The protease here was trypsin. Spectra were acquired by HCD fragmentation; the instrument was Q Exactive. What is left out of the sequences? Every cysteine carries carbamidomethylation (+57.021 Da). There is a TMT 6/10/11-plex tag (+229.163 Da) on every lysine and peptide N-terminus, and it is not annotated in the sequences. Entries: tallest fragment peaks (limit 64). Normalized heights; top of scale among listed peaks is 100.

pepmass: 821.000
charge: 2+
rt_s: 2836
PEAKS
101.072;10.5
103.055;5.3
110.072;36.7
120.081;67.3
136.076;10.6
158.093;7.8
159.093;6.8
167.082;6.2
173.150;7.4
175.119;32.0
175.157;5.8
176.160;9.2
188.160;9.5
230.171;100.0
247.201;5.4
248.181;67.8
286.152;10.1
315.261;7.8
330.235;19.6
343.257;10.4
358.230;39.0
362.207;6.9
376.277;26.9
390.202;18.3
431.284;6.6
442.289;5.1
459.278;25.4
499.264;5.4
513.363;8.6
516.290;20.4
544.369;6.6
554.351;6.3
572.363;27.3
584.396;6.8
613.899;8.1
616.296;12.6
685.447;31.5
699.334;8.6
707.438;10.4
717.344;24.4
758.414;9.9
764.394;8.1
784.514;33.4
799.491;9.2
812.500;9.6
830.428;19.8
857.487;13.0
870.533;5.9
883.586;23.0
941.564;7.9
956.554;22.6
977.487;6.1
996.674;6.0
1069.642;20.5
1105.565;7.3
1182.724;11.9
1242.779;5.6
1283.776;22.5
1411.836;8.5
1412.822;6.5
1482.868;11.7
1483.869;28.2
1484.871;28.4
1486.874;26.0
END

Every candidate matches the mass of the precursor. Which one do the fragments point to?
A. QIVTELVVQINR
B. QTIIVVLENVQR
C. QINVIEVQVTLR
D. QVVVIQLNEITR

B. The b and y ion matches total 3 for A, 15 for B, 3 for C and 3 for D.

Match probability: 0.99
Fragment matches:
101.072,imm Q
158.093,y1-NH3
175.119,y1
230.171,intact tag
286.152,y2-NH3
330.235,a1
358.230,b1
431.284,a2
459.278,b2
499.264,y4-NH3
516.290,y4
544.369,a3
554.351,b3-H2O
572.363,b3
685.447,b4
758.414,y6
784.514,b5
857.487,y7
883.586,b6
956.554,y8
996.674,b7
1069.642,y9
1182.724,y10
1283.776,y11